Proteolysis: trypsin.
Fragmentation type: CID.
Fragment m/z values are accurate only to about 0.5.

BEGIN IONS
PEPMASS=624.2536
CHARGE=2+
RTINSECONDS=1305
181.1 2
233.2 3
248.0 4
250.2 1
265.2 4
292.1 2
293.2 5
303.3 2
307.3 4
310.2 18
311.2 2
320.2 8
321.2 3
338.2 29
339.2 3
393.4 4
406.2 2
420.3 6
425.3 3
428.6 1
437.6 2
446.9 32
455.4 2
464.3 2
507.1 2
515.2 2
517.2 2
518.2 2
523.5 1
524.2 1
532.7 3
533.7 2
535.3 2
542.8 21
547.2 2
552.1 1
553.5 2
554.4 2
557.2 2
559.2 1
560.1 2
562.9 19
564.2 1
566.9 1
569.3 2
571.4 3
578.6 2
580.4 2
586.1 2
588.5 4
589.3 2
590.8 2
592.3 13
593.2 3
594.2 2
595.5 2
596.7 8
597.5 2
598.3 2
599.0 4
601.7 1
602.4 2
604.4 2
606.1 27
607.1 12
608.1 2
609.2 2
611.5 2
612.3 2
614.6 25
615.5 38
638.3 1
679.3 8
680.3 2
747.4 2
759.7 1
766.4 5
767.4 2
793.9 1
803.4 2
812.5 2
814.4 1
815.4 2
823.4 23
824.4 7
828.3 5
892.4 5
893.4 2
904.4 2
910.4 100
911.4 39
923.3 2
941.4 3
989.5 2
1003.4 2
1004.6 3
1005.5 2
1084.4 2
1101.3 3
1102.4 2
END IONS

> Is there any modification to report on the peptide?
Yes (propionamide on C2 and carbamidomethylation on C10).

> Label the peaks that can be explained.
307.3 (y2), 420.3 (y3), 592.3 (y5), 679.3 (y6), 766.4 (y7), 823.4 (y8), 910.4 (y9), 1084.4 (y10), 542.8 (y10++), 338.2 (b2), 569.3 (b5), 828.3 (b8), 941.4 (b9), 1101.3 (b10), 892.4 (y9-H2O), 446.9 (y9-H2O++), 320.2 (b2-H2O), 464.3 (b4-H2O), 923.3 (b9-H2O), 310.2 (a2), 615.5 (parent-H2O++), 593.2 (y5 iso1), 680.3 (y6 iso1), 767.4 (y7 iso1), 824.4 (y8 iso1), 911.4 (y9 iso1), 1102.4 (b10 iso1)

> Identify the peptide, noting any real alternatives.
YC[+71.0371]SGSSGDIC[+57.0215]K - 90%

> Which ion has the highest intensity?
m/z 910.4 represents y9, namely the last 9 residues (SGSSGDICK), charge 1+.

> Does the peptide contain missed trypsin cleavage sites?
No, none.